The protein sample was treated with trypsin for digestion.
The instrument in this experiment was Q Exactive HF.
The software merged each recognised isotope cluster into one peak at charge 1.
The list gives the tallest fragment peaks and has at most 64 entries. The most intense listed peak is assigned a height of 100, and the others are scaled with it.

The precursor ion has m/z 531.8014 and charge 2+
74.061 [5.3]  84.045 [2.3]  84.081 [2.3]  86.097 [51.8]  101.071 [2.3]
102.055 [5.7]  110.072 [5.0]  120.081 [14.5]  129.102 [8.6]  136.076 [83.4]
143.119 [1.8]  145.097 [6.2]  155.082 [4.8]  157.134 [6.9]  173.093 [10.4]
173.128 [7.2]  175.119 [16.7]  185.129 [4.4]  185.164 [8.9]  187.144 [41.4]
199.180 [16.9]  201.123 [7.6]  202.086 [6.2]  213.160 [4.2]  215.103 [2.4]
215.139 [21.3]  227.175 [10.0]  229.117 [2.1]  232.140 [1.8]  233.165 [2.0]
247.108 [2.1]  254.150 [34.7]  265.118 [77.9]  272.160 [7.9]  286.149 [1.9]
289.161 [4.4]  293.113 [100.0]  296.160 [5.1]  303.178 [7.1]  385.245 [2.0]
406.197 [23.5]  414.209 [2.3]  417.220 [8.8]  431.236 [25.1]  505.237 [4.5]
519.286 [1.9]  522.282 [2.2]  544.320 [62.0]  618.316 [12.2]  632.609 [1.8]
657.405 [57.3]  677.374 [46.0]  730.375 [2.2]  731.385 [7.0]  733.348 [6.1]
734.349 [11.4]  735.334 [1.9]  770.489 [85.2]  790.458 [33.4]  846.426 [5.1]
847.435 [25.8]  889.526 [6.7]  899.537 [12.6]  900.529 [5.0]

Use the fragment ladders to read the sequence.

Given a precursor m/z of 531.8014 and a charge of 2+, the neutral mass equals 1061.588 Da.

Stepping through the y ions from the C-terminus, beginning from water plus a proton (19.018):
y1 175.119: +156.101 = R
y2 303.178: +128.059 = Q
y3 431.236: +128.058 = Q
y4 544.320: +113.084 = L/I
y5 657.405: +113.085 = L/I
y6 770.489: +113.084 = L/I
y7 899.537: +129.048 = E
Whole peptide (MH+) minus the last y ion: 163.06 = Y

b series, reading in from the N-terminus, initial value a proton (1.007):
b2 293.113: +292.106 = possibly E + Y (order not shown)
b3 406.197: +113.084 = L/I
b4 519.286: +113.089 = L/I

The matched peptide is YELLLQQR, calculated mass 1061.587 Da. The steps do not tell L from I, so the letters chosen there are not shown by the ladders.

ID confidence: secure
Fragment ions: y1 (175.119); y2 (303.178); y3 (431.236); y4 (544.320); y5 (657.405); y6 (770.489); y7 (899.537); b2 (293.113); b3 (406.197); b4 (519.286); y2-NH3 (286.149); y3-NH3 (414.209); a2 (265.118); internal-LL-CO (199.180); internal-LL (227.175); imm E-H2O (84.045); imm L/I (86.097); imm Q (101.071); imm E (102.055); imm Y (136.076)